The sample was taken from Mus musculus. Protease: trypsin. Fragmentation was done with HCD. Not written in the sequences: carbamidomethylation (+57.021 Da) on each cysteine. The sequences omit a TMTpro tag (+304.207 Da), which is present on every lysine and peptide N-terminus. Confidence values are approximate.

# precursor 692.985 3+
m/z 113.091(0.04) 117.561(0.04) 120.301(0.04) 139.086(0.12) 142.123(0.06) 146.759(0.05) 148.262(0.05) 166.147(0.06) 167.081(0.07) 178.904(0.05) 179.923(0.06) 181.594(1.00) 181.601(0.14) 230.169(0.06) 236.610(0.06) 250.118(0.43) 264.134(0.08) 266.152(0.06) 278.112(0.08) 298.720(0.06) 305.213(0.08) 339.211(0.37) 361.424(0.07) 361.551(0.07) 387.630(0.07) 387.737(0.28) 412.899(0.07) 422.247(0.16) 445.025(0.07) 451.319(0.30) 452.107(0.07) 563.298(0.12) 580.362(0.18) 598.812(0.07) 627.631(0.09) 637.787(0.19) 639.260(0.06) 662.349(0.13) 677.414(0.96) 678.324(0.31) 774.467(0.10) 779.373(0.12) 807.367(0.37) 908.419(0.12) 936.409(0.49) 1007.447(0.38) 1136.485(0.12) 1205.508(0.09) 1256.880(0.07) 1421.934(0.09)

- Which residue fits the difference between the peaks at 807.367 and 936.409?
  Peak-to-peak difference 129.042; matches glutamate (E), residue mass 129.043.

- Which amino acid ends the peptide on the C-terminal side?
  K, that is, lysine.

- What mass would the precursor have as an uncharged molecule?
  2075.933 Da, calculated as (m/z − 1.00728) × 3.

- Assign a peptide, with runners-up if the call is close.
  EEDEEAES[+79.9663]PPEK, probability 99%

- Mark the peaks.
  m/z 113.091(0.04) [none] 117.561(0.04) [none] 120.301(0.04) [none] 139.086(0.12) [none] 142.123(0.06) [none] 146.759(0.05) [none] 148.262(0.05) [none] 166.147(0.06) [none] 167.081(0.07) [none] 178.904(0.05) [none] 179.923(0.06) [none] 181.594(1.00) [none] 181.601(0.14) [none] 230.169(0.06) [none] 236.610(0.06) [none] 250.118(0.43) [none] 264.134(0.08) [none] 266.152(0.06) [none] 278.112(0.08) [none] 298.720(0.06) [none] 305.213(0.08) [whole tag] 339.211(0.37) [y3^2] 361.424(0.07) [none] 361.551(0.07) [none] 387.630(0.07) [none] 387.737(0.28) [y4^2] 412.899(0.07) [none] 422.247(0.16) [y5-H3PO4^2] 445.025(0.07) [none] 451.319(0.30) [y1] 452.107(0.07) [none] 563.298(0.12) [b2] 580.362(0.18) [y2] 598.812(0.07) [none] 627.631(0.09) [none] 637.787(0.19) [none] 639.260(0.06) [none] 662.349(0.13) [none] 677.414(0.96) [y3] 678.324(0.31) [b3] 774.467(0.10) [y4] 779.373(0.12) [a4] 807.367(0.37) [b4] 908.419(0.12) [a5] 936.409(0.49) [b5] 1007.447(0.38) [b6] 1136.485(0.12) [b7] 1205.508(0.09) [b8-H3PO4] 1256.880(0.07) [none] 1421.934(0.09) [none]

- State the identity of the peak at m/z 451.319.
  The peak at m/z 451.319 is y1: the last residue (K), charge 1+.

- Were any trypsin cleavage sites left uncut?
  The peptide contains none.

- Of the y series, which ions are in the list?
  y1, y2, y3 and y4.